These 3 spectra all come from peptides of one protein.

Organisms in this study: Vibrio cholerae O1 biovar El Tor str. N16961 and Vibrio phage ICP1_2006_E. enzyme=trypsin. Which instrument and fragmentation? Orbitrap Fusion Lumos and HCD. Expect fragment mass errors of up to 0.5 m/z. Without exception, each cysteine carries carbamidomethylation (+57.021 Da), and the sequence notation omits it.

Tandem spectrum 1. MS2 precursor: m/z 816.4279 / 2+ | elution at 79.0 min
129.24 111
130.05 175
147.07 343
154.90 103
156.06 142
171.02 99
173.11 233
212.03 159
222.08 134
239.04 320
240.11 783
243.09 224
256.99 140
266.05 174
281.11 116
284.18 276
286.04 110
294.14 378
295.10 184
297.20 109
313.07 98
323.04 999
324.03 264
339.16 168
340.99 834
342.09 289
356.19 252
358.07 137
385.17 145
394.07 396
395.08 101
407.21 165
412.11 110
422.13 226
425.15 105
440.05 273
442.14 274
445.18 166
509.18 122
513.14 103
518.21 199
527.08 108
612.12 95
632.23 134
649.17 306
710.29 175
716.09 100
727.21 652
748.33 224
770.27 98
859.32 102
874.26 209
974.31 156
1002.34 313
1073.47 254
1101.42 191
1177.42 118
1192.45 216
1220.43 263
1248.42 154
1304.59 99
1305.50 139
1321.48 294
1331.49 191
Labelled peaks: 147.07 -> y1+; 294.14 -> y2+; 407.21 -> y3+; 649.17 -> y5+; 748.33 -> y6+; 1192.45 -> y10+; 240.11 -> b2+; 340.99 -> b3+; 440.05 -> b4+; 527.08 -> b5+; 130.05 -> y1-NH3+; 518.21 -> y4-NH3+; 632.23 -> y5-NH3+; 859.32 -> y7-NH3+; 222.08 -> b2-H2O+; 323.04 -> b3-H2O+; 422.13 -> b4-H2O+; 509.18 -> b5-H2O+; 1321.48 -> b12-NH3+; 212.03 -> a2+; 313.07 -> a3+; 412.11 -> a4+
Interpretation: (-17.03)-QQTVSTQQVNQLFK
Estimated probability: 99%

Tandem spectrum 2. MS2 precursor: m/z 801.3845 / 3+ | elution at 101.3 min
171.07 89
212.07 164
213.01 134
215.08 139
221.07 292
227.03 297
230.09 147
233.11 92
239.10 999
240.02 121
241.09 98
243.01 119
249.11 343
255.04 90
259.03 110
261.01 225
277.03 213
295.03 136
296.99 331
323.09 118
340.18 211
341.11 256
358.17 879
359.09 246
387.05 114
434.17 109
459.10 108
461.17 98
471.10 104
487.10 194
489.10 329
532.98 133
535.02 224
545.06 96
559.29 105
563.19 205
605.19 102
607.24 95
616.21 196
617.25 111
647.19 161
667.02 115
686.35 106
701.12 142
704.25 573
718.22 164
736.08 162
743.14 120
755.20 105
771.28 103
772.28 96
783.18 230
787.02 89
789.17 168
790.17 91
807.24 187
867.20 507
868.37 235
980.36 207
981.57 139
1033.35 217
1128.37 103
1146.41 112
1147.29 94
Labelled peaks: 261.01 -> y2+; 358.17 -> y3+; 489.10 -> y4+; 647.19 -> y6+; 704.25 -> y7+; 867.20 -> y8+; 434.17 -> y8++; 980.36 -> y9+; 249.11 -> b2+; 607.24 -> b5+; 807.24 -> b7+; 1033.35 -> b9+; 1146.41 -> b10+; 243.01 -> y2-H2O+; 341.11 -> y3-NH3+; 471.10 -> y4-H2O+; 718.22 -> b6-H2O+; 221.07 -> a2+; 1128.37 -> b20++ or b10-H2O+; 359.09 -> y3+ isotope; 868.37 -> y8+ isotope; 1147.29 -> b10+ isotope
Interpretation: TFTQEEAPELFEIYGGTMPNK
Estimated probability: 99%

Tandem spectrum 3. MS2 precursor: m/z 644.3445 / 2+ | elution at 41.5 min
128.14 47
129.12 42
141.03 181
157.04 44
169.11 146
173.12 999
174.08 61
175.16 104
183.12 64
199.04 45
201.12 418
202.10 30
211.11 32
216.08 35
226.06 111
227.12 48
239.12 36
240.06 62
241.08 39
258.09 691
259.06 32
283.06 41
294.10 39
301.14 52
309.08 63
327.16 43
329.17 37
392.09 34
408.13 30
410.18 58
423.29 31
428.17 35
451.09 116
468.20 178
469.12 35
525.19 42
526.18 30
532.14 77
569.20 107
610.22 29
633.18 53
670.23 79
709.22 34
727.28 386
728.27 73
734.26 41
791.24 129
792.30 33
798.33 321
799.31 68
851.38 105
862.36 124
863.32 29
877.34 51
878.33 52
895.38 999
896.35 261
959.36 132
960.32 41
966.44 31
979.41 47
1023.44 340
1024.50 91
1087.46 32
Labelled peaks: 175.16 -> y1+; 532.14 -> y4+; 633.18 -> y5+; 734.26 -> y6+; 791.24 -> y7+; 862.36 -> y8+; 959.36 -> y9+; 1087.46 -> y11+; 201.12 -> b2+; 258.09 -> b3+; 329.17 -> b4+; 966.44 -> b11+; 157.04 -> y1-H2O+; 183.12 -> b2-H2O+; 240.06 -> b3-H2O+; 408.13 -> b5-H2O+; 173.12 -> a2+; 301.14 -> a4+; 792.30 -> y7+ isotope; 863.32 -> y8+ isotope; 960.32 -> y9+ isotope
Interpretation: TVGAPAGTTPIM(+15.99)R
Estimated probability: 99%

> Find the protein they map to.
Uncharacterized protein ORF71 (ORF71, F1D193, Vibrio phage).

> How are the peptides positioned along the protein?
QQTVSTQQVNQLFK (39-52), TFTQEEAPELFEIYGGTMPNK (85-105), TVGAPAGTTPIMR (106-118).

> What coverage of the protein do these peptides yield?
The peptides cover 48 of the 120 residues, i.e. 40%.